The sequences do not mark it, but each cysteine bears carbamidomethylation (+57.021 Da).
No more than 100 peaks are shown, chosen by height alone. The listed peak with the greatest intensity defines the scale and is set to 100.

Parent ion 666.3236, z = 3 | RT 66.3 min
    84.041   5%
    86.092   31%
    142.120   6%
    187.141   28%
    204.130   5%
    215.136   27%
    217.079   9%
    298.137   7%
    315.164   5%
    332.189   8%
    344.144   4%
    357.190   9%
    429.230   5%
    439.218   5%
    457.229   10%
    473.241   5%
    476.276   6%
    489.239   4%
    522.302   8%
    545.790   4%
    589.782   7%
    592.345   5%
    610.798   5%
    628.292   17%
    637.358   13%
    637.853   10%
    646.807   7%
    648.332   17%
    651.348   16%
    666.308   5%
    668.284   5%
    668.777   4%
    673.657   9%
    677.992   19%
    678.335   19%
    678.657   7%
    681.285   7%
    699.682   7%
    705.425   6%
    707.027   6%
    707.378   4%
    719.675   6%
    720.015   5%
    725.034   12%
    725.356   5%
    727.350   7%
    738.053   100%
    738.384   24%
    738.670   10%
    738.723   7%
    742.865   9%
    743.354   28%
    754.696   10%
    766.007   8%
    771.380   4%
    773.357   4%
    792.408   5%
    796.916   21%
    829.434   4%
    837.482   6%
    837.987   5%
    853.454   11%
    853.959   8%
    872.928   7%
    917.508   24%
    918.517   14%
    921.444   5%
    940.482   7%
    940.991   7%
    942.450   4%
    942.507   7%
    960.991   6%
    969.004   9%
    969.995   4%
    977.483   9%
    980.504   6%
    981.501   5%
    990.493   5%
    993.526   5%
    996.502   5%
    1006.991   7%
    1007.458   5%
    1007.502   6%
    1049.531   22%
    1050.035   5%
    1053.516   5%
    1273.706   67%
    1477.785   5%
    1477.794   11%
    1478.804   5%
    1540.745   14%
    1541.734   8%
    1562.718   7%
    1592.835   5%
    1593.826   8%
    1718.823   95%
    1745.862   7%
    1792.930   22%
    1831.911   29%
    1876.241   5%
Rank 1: VEDLPFNESEFDVVTTR, probable
Calculated monoisotopic mass: 1995.9426 Da
Mass error: +3.2 ppm
Backbone bonds with an ion: 4 of 16
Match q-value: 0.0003
From protein: SAM-dependent methyltransferase (CSP5_0705, A0A1N5TVD2)
Organism: Cuniculiplasma divulgatum
Neutral mass: 1995.949 Da
Residues the ladder does not order: V1-D3, P5-E8, S9-V13, V14-R17
Peak assignments: 476.276 -> y4, 1053.516 -> y9, 1540.745 -> y13, 344.144 -> b3 +VED, 457.229 -> b4 +L, 439.218 -> b4-H2O, 429.230 -> a4

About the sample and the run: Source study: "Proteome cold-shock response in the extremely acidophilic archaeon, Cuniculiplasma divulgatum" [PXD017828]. The origin of the sample is Cuniculiplasma divulgatum. The digestion used trypsin.